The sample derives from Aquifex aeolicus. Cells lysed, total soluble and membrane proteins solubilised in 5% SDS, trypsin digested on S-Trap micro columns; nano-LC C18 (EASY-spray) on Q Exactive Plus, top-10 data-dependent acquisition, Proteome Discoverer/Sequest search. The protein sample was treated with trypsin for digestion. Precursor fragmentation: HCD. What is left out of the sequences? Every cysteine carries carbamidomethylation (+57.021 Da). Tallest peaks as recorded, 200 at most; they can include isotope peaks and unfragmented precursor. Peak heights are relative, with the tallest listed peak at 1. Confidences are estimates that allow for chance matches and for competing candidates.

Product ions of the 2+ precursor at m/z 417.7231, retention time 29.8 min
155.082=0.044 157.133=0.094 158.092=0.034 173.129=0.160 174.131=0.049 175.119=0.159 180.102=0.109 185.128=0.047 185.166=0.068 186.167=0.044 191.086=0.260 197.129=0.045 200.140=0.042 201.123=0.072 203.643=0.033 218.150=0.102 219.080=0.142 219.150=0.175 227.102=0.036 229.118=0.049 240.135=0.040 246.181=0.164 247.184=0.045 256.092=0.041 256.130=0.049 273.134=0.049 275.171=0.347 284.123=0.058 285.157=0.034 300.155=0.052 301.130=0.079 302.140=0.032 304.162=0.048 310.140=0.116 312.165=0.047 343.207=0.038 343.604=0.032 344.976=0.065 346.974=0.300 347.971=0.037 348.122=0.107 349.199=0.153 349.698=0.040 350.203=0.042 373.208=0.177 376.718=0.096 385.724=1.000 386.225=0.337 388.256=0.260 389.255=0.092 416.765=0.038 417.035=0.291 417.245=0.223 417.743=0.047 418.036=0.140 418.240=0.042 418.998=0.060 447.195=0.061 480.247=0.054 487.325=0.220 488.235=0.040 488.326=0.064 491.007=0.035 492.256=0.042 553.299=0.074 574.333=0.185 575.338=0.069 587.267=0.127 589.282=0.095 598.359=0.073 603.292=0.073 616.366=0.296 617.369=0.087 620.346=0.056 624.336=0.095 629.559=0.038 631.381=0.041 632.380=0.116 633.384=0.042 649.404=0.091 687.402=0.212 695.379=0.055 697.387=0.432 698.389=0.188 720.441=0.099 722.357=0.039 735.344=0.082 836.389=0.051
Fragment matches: 218.150 [y2], 275.171 [y3], 388.256 [y4], 487.325 [y5], 616.366 [y6], 687.402 [y7], 219.080 [b2], 348.122 [b3], 447.195 [b4], 200.140 [y2-H2O], 201.123 [y2-NH3], 598.359 [y6-H2O], 155.082 [b2-CH4SO], 284.123 [b3-CH4SO], 553.299 [b6-CH4SO], 624.336 [b7-CH4SO], 191.086 [a2], 385.724 [parent-CH4SO++], 300.155 [internal AEV], 386.225 [parent-CH4SO++ M+1], 488.326 [y5 M+1], 617.369 [y6 M+1]
Sequence: M[Oxidation]AEVLGAK
Probability correct: 0.99
Molecular formula: C35H63N9O12S | Bond coverage: 6 of 7 | Source protein: Carbon monoxide dehydrogenase (aq_1192, O67252) | Residues: 80-87 | Protein's organism: Aquifex aeolicus | Measured neutral mass: 833.432 Da